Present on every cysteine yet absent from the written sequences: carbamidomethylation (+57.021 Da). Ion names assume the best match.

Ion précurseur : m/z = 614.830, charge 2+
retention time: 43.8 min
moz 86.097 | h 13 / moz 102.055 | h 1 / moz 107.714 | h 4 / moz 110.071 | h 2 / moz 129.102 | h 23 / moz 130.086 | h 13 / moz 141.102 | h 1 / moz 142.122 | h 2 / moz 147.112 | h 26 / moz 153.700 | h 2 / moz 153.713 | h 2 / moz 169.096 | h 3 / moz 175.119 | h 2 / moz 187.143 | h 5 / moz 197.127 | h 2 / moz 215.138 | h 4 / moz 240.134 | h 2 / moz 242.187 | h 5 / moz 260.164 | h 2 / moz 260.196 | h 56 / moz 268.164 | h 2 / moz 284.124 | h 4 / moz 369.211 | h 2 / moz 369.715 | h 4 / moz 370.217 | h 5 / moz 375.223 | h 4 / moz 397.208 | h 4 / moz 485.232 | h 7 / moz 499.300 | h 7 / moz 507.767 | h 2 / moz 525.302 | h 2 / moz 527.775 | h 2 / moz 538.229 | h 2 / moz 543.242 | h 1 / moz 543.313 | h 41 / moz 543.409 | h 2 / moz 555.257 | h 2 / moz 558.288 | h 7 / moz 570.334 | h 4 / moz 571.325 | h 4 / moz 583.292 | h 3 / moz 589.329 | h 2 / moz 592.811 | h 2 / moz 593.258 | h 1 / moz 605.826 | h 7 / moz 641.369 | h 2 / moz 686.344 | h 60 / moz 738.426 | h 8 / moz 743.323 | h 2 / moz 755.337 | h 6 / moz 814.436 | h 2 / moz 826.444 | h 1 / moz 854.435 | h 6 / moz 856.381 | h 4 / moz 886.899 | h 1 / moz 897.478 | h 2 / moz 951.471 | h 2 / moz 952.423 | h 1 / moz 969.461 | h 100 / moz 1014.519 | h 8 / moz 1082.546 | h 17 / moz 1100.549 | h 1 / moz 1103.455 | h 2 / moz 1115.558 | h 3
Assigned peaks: b9 (969.461), b6 (686.344), y2 (260.196), y5 (543.313), y1 (147.112), y1-H2O (129.102), b10 (1082.546), immonium L/I (86.097), y1-NH3 (130.086), y9 (1014.519), parent-H2O(2+) (605.826), b9(2+) (485.232), y10(2+) (558.288), b8 (854.435), a2 (187.143), y2-H2O (242.187), DPA internal (284.124), b2 (215.138), y3 (375.223), b4-H2O (397.208), y10 (1115.558), PA internal (169.096), y9(2+) (507.767), b2-H2O (197.127), y5-H2O (525.302), y7 (814.436), b3-H2O (268.164), a8 (826.444), immonium E (102.055), PA-CO internal (141.102)
Possible peptides:
#1 LTAERDPADLK | 99%
Modifications: none; Calculated mass: 1227.6459 Da; Bonds covered: 7 of 10; Protein match: Glyceraldehyde-3-phosphate dehydrogenase (gap, A0A9E4N6D2); Position in protein: 75-85; Residues the ladder does not order: A3-E4, R5-D6, P7-A8

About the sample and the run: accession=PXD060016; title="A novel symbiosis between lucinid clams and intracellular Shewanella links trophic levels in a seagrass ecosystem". Sample conditions: organism: Loripes orbiculatus with symbionts (Candidatus Thiodiazotropha taylori, Shewanella sp.); material: gill tissue; setting: intertidal seagrass sediment. Digestion was done with trypsin. MS2 spectra: HCD, acquired on Q Exactive HF.